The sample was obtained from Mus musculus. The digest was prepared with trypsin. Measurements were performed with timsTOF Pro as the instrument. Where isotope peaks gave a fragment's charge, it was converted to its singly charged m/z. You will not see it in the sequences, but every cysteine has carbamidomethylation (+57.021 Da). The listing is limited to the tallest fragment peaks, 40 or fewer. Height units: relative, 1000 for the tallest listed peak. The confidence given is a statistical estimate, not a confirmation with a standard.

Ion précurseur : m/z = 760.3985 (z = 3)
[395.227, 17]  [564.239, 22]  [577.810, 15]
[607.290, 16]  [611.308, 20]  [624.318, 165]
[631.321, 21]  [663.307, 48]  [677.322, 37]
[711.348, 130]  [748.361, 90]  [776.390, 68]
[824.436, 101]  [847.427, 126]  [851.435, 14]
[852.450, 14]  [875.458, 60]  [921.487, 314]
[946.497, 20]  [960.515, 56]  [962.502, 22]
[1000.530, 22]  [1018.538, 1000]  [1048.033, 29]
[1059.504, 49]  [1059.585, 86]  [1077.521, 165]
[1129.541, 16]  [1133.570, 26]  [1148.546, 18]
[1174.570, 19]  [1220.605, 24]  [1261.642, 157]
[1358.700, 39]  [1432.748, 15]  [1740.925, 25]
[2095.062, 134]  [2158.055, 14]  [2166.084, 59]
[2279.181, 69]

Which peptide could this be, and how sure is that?
IAPEEHAVLVSDPPLSPHTNR
Est. probability: 0.99

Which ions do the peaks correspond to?
395.227 PPLS internal | 564.239 PEEHA internal | 607.290 y5-17 | 624.318 y5 | 631.321 b12^2+ | 663.307 PEEHAV internal | 677.322 b6 | 711.348 y6 | 748.361 b7 | 824.436 y7 | 847.427 b8 | 921.487 y8 | 960.515 b9 | 1000.530 y9-18 | 1018.538 y9 | 1048.033 y19^2+ | 1059.585 b10 | 1133.570 y10 | 1220.605 y11 | 1261.642 b12 | 1358.700 b13 | 1432.748 y13 | 2095.062 y19 | 2166.084 y20 | 2279.181 parent

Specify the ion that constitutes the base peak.
The m/z 1018.538 peak is y9, meaning the last 9 residues (PPLSPHTNR), charge 1+.

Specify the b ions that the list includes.
b6, b7, b8, b9, b10, b12 and b13.